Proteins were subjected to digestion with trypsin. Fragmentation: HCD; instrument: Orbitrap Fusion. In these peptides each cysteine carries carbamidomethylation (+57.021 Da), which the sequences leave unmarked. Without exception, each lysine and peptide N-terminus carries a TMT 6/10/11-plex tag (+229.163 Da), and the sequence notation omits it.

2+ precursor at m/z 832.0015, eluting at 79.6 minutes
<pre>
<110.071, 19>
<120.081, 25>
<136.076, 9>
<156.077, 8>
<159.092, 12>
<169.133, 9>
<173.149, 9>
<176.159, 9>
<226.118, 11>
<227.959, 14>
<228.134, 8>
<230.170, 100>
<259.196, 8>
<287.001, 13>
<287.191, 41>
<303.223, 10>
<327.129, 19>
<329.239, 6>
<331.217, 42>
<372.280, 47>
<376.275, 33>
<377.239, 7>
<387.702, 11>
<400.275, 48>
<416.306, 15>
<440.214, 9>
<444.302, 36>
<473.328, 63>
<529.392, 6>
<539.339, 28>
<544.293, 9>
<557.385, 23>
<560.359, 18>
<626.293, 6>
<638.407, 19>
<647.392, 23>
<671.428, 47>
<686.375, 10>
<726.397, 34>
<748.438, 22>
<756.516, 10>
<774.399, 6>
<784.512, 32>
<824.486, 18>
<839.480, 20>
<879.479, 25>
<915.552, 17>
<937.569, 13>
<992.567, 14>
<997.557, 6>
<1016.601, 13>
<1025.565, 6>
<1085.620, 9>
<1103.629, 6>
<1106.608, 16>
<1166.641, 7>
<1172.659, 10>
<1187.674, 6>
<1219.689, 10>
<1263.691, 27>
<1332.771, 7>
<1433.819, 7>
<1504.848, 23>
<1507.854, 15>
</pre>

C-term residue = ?
K, lysine.

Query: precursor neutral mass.
1661.988 Da, calculated as (m/z − 1.00728) × 2.

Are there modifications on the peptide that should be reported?
No modification to report.

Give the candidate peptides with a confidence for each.
TILNLMTSSPK
P(correct): 90%

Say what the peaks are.
230.170 [tag ion] | 473.328 [y2+] | 671.428 [b4+] | 331.217 [b1+] | 444.302 [b2+] | 376.275 [y1+] | 784.512 [b5+] | 879.479 [y6+] | 557.385 [b3+] | 647.392 [y4+] | 748.438 [y5+] | 560.359 [y3+] | 915.552 [b6+] | 1106.608 [y8+] | 416.306 [a2+] | 992.567 [y7+] | 1016.601 [b7+] | 1219.689 [y9+] | 756.516 [a5+] | 1172.659 [b9-H2O+] | 303.223 [a1+] | 1085.620 [b8-H2O+] | 228.134 [internal LN] | 1332.771 [y10+] | 529.392 [a3+] | 1103.629 [b8+]

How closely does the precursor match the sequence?
The expected m/z is 831.9969, making the error +5.6 ppm.

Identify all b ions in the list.
b1, b2, b3, b4, b5, b6, b7 and b8.